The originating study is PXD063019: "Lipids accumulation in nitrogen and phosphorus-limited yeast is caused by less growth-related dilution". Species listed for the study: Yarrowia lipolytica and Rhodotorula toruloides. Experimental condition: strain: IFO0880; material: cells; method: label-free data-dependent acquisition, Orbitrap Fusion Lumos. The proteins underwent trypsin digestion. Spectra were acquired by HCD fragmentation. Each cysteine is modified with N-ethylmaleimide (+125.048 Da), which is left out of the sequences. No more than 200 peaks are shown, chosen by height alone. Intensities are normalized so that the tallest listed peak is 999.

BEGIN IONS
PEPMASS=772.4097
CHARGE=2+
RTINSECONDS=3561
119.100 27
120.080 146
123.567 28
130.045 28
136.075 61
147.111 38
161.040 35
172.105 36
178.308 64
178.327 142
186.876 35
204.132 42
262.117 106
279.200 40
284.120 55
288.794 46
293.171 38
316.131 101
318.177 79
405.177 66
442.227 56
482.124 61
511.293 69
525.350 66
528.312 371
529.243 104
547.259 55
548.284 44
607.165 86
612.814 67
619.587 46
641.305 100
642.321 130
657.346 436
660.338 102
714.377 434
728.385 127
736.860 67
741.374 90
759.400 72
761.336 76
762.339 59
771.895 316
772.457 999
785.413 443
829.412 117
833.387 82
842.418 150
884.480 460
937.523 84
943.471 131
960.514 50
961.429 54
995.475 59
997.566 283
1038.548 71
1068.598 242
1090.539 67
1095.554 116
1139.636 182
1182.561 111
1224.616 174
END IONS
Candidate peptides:
#1 TTMAAALVAGEPINGK, 99%
Modifications: none
Formula: C66H114N18O22S
Theoretical neutral mass: 1542.8076 Da
Error: -1.8 ppm
Matched intensity: 47%
Cleavages seen: 11 of 15
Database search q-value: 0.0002
Stretches of unproven order: T1-A4, P12-I13
Peaks accounted for: 147.111 -> y1, 204.132 -> y2, 316.131 -> b3-H2O, 318.177 -> y3, 405.177 -> b4, 511.293 -> y5-NH3, 528.312 -> y5, 529.243 -> b6-H2O, 547.259 -> b6, 642.321 -> b7-H2O, 657.346 -> y6, 660.338 -> b7, 714.377 -> y7, 759.400 -> b8, 785.413 -> y8, 884.480 -> y9, 997.566 -> y10, 1068.598 -> y11, 1095.554 -> b12-H2O, 1139.636 -> y12
Likely co-fragmented peptide: VGIVRPDAETGEFTNAPAWQR (3+, m/z 772.06): 525.350 -> b5, 728.385 -> y6, 842.418 -> y7, 943.471 -> y8, 1038.548 -> b10, 1090.539 -> y9, 1224.616 -> b12